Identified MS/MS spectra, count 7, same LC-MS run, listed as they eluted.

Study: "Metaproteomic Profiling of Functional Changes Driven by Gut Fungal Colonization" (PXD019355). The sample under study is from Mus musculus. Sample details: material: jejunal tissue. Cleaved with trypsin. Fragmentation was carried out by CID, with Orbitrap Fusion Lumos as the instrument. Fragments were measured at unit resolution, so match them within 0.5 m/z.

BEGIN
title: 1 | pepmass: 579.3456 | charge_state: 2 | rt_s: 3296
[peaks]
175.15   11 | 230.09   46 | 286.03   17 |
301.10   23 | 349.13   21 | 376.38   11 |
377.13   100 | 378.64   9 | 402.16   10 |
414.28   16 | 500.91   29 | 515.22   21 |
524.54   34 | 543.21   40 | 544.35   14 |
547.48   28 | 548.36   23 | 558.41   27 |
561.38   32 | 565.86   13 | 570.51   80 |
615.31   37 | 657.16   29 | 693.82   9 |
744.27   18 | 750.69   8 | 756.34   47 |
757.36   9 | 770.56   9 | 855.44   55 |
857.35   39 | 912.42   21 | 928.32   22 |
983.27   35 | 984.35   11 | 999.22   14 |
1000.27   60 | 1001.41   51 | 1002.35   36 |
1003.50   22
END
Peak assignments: 175.15 [y1 +R] | 402.16 [y4 +VGA] | 615.31 [y6 +NV] | 744.27 [y7 +E] | 857.35 [y8 +L] | 301.10 [b1 +[TMT6plex]-A] | 414.28 [b2 +L] | 543.21 [b3 +E] | 657.16 [b4 +N] | 756.34 [b5 +V] | 855.44 [b6 +V] | 912.42 [b7 +G] | 286.03 [y3-NH3] | 515.22 [a3] | 570.51 [precursor-H2O++] | 544.35 [b3 isotope] | 757.36 [b5 isotope]
Peptide candidates:
1. [TMT6plex]-ALENVVGAR: almost certain
Species: Mus musculus
Order taken from the database: none

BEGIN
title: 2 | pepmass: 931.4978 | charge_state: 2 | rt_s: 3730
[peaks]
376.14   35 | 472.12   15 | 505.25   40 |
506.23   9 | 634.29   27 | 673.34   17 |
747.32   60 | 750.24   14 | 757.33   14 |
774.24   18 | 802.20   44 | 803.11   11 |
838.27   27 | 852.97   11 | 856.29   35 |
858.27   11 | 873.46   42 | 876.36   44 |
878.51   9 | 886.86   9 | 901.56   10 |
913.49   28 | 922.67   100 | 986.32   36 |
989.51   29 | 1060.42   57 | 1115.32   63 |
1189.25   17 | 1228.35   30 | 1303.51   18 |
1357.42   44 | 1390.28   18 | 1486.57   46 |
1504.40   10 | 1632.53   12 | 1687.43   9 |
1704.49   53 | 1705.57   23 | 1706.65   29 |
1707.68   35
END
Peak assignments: 376.14 [y1 +K[TMT6plex]] | 505.25 [y2 +E] | 634.29 [y3 +E] | 747.32 [y4 +L] | 876.36 [y5 +E] | 989.51 [y6 +L] | 1060.42 [y7 +A] | 1189.25 [y8 +E] | 1303.51 [y9 +N] | 1390.28 [y10 +S] | 472.12 [b3 +[TMT6plex]-GGQ] | 673.34 [b5 +SN] | 802.20 [b6 +E] | 873.46 [b7 +A] | 986.32 [b8 +L] | 1115.32 [b9 +E] | 1228.35 [b10 +L] | 1357.42 [b11 +E] | 1486.57 [b12 +E] | 858.27 [y5-H2O] | 856.29 [b7-NH3] | 774.24 [a6] | 922.67 [precursor-H2O++] | 506.23 [y2 isotope] | 803.11 [b6 isotope]
Peptide candidates:
1. [TMT6plex]-GGQSNEALELEEK[TMT6plex]: almost certain
Species: Mus musculus
Order taken from the database: G1-Q3

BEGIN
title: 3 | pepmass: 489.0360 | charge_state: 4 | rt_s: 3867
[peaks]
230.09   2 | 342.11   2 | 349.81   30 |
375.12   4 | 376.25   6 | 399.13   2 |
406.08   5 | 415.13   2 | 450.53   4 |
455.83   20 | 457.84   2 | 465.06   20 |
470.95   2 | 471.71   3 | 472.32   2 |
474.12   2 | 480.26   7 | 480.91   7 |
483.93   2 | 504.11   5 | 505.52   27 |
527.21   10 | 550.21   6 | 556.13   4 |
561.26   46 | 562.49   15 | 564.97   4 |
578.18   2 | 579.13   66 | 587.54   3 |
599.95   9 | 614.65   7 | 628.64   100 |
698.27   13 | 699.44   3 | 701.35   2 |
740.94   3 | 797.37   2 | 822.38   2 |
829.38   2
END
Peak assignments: 375.12 [y3 +SLR] | 504.11 [y4 +E] | 561.26 [y5 +G] | 698.27 [y6 +H] | 349.81 [y6++] | 797.37 [y7 +V] | 399.13 [y7++] | 740.94 [y13++] | 455.83 [b6++] | 505.52 [b7++ +V] | 579.13 [b8++ +F] | 628.64 [b9++ +V] | 465.06 [b10+++ +H] | 527.21 [b12+++ +GE] | 699.44 [y6 isotope]
Peptide candidates:
1. [TMT6plex]-SRPVLQVFVHGESLR: almost certain
Species: Mus musculus
Order taken from the database: S1-R2, P3-Q6, S13-R15

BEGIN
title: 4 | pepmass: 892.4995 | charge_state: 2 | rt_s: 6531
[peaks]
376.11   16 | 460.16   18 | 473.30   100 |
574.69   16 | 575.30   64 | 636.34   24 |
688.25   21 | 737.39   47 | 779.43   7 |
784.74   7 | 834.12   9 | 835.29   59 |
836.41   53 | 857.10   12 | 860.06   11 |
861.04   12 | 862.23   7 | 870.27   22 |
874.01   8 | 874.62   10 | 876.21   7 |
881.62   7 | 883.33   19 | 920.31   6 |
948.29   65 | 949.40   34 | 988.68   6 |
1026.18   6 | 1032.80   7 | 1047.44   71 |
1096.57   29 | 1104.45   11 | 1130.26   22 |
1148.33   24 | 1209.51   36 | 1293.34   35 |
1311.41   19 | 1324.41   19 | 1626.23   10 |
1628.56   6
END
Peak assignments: 376.11 [y1 +K[TMT6plex]] | 473.30 [y2 +P] | 636.34 [y3 +Y] | 737.39 [y4 +T] | 836.41 [y5 +V] | 1096.57 [y7 +FI] | 1209.51 [y8 +I] | 1324.41 [y9 +D] | 460.16 [b2 +[TMT6plex]-DD] | 575.30 [b3 +D] | 688.25 [b4 +I] | 835.29 [b5 +F] | 948.29 [b6 +I] | 1047.44 [b7 +V] | 1148.33 [b8 +T] | 1311.41 [b9 +Y] | 920.31 [a6] | 883.33 [precursor-H2O++]
Peptide candidates:
1. [TMT6plex]-DDDIFIVTYPK[TMT6plex]: almost certain
Order taken from the database: D1-D2

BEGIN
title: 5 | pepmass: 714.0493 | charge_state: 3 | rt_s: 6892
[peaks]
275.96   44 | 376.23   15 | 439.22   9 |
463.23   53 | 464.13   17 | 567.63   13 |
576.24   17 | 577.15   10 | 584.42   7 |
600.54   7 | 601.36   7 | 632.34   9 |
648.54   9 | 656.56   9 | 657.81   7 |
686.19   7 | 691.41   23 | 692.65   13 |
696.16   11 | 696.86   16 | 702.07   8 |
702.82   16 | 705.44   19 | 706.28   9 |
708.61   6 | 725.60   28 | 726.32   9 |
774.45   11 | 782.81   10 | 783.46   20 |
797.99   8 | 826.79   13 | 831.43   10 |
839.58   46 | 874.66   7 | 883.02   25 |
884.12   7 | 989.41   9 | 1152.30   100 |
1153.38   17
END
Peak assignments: 376.23 [y1 +K[TMT6plex]] | 463.23 [y2 +S] | 576.24 [y3 +I] | 691.41 [y4 +D] | 705.44 [y10++] | 584.42 [b3 +[TMT6plex]-ILQ] | 632.34 [b9++] | 725.60 [b10++ +W] | 782.81 [b11++ +D] | 839.58 [b12++ +I] | 883.02 [b13++ +S] | 439.22 [y5++ or b2-NH3] | 464.13 [y2 isotope]
Peptide candidates:
1. [TMT6plex]-ILQFSDSENWDISK[TMT6plex]: almost certain
Species: Mus musculus
Order taken from the database: I1-Q3, S5-N9

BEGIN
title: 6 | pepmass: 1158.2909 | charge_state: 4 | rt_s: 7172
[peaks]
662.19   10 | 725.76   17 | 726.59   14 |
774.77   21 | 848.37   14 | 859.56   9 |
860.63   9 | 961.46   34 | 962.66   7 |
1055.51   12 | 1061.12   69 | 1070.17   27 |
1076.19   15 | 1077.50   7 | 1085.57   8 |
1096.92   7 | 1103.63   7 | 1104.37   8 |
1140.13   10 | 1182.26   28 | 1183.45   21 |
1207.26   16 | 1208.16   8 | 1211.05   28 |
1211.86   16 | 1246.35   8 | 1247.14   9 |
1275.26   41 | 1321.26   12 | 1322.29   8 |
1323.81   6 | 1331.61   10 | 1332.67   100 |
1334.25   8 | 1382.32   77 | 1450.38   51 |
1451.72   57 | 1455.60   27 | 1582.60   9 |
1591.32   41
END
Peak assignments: 1182.26 [y10] | 859.56 [y15++] | 1211.05 [y22++] | 1246.35 [y23++ +A] | 1331.61 [y25++ +NG] | 662.19 [b4] | 848.37 [b5 +W] | 961.46 [b6 +I] | 1076.19 [b7 +D] | 1207.26 [b8 +M] | 1321.26 [b9 +N] | 1450.38 [b10 +E] | 725.76 [b10++] | 1247.14 [b21++] | 1275.26 [b22++ or y24++] | 962.66 [b6 isotope] | 1183.45 [y10 isotope] | 1208.16 [b8 isotope] | 1322.29 [b9 isotope]
Peptide candidates:
1. [TMT6plex]-FDGLWIDMNEPSSFVNGAVPSGC[Carbamidomethyl]SDATLNHPPYMPHVEGR: highly likely
Species: Mus musculus
Order taken from the database: F1-L4, P11-V15, N16-G17, V19-S21, G22-D25, A26-H30, P31-R40

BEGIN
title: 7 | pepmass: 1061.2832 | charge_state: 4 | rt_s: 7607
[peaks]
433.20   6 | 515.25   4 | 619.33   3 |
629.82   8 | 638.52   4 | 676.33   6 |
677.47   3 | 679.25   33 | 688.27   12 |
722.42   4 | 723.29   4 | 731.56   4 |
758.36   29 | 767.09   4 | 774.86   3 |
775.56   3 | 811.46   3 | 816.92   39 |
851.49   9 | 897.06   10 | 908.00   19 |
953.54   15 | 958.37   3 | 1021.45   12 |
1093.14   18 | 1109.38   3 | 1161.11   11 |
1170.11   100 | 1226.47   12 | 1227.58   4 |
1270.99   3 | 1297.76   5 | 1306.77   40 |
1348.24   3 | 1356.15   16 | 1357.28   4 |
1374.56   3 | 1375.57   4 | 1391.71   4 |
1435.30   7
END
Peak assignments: 433.20 [y2 +GK[TMT6plex]] | 619.33 [y3 +W] | 676.33 [y4 +G] | 1109.38 [y8] | 774.86 [y13++] | 1021.45 [y17++] | 1226.47 [y21++] | 1356.15 [y23++ +VC[Carbamidomethyl]] | 515.25 [b3 +[TMT6plex]-LAT] | 811.46 [b6 +PAQ] | 958.37 [b7 +F] | 1374.56 [b11] | 816.92 [b14++ +SAV] | 677.47 [y4 isotope] | 1375.57 [b11 isotope]
Peptide candidates:
1. [TMT6plex]-LATPAQFSETVSAVC[Carbamidomethyl]LPTVDDDFPAGTLC[Carbamidomethyl]ATTGWGK[TMT6plex]: highly likely
Species: Mus musculus
Order taken from the database: L1-T3, P4-Q6, S8-V11, S12-A13, L16-V19, D20-F23, P24-L28, C29-T32, G35-K36